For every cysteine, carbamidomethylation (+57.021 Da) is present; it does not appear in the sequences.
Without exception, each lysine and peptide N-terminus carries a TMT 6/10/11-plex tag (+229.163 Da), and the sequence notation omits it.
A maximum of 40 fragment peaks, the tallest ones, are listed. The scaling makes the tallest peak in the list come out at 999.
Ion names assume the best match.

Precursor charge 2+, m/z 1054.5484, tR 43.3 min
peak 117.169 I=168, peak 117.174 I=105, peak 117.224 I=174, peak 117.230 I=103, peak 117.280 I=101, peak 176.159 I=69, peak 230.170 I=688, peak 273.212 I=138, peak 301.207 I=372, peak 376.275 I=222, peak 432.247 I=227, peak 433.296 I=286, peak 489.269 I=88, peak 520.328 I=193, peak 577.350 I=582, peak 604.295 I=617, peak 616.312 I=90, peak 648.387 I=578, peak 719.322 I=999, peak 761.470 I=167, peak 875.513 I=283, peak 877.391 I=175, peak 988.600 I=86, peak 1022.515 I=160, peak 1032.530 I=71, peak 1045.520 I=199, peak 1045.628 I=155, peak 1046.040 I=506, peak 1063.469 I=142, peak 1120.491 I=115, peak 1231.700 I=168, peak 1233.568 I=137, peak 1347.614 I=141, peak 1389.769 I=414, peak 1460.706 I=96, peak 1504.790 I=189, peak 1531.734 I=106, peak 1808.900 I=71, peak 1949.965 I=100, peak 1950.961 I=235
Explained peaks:
  230.17 cleaved tag
  273.21 a1
  301.21 b1
  376.28 y1
  432.25 b2
  433.30 y2
  489.27 b3
  520.33 y3
  577.35 y4
  604.30 b4
  648.39 y5
  719.32 b5
  761.47 y6
  875.51 y7
  877.39 b7
  988.60 y8
  1046.04 precursor-NH3++
  1063.47 b8
  1120.49 b9
  1231.70 y10
  1233.57 b10
  1347.61 b11
  1389.77 y12
  1460.71 b12
  1504.79 y13
  1531.73 b13
Hits:
- AMGDDGTWGLNIAGSGK (99%)
Modified residues: only the fixed ones | Mass error: +2.3 ppm | Cleavages seen: 15 of 16 | Observed mass: 2107.082 Da | Order taken from the database: G6-T7

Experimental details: Material from Oceanidesulfovibrio marinus was analysed. The digestion used trypsin. The mass spectrometer used was Q Exactive Plus, with HCD as the fragmentation method.